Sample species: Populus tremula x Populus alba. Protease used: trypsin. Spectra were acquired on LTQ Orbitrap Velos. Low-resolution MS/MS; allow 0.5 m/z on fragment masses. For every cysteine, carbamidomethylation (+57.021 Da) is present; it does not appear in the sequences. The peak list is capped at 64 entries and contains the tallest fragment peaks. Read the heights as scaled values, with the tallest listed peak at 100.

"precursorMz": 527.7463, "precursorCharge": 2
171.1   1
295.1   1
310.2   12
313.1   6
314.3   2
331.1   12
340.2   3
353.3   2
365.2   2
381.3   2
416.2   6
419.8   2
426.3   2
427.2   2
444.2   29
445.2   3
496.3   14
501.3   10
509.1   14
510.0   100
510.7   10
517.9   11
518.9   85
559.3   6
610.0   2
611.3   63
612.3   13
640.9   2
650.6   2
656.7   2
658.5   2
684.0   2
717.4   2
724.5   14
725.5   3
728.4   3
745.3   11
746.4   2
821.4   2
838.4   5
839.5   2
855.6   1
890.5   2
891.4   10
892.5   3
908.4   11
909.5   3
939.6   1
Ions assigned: [(310.2, "y2+"), (496.3, "y3+"), (611.3, "y4+"), (724.5, "y5+"), (838.4, "y6+"), (419.8, "y6++"), (331.1, "b3+"), (444.2, "b4+"), (559.3, "b5+"), (745.3, "b6+"), (908.4, "b7+"), (313.1, "b3-H2O+"), (426.3, "b4-H2O+"), (427.2, "b4-NH3+"), (728.4, "b6-NH3+"), (891.4, "b7-NH3+"), (416.2, "a4+"), (518.9, "prec-H2O++"), (445.2, "b4+ 13C"), (612.3, "y4+ 13C"), (725.5, "y5+ 13C"), (746.4, "b6+ 13C"), (839.5, "y6+ 13C"), (892.5, "b7-NH3+ 13C"), (909.5, "b7+ 13C")]
Potential peptides:
1. (fo)-STNLDWYK (55%)
2. S(fo)TNLDWYK (30%)
3. ST(fo)NLDWYK (5%)
Neutral mass: 1053.478 Da